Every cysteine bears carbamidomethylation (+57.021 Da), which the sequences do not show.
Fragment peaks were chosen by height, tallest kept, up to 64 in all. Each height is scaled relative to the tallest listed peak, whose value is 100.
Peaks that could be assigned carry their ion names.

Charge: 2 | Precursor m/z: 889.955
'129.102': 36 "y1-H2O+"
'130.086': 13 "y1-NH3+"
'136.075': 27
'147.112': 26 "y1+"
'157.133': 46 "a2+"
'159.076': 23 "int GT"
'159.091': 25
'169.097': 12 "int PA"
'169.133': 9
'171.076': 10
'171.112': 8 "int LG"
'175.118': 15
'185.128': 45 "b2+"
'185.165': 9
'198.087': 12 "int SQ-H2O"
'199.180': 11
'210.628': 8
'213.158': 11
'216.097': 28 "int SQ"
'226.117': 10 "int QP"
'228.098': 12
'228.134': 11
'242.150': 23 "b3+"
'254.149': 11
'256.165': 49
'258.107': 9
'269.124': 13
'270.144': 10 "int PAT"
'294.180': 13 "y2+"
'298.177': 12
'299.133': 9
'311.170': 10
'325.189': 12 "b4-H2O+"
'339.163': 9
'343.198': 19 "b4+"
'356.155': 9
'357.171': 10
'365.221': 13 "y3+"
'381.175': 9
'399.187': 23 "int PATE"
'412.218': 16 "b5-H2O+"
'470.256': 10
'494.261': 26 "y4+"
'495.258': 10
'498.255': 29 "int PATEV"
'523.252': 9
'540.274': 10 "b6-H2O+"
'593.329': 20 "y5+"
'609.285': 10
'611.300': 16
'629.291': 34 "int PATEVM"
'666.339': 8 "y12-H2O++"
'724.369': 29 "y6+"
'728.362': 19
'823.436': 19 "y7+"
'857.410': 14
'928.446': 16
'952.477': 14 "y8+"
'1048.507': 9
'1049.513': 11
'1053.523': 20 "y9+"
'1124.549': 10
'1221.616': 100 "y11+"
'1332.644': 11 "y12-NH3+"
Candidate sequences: {"ALGTSQPATEVMVEAFK": "secure"}
Modifications: none
Intensity explained: 62%
Cleavages seen: 13 of 16
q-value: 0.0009
Precursor neutral mass: 1777.895 Da
Specificity: one end was not made by the enzyme
Order not shown by the fragments: A1-L2, S5-Q6, P7-A8

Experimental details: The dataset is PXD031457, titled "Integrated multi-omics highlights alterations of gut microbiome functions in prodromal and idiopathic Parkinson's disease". Digestion enzyme: trypsin. The measurements were made on Q Exactive HF.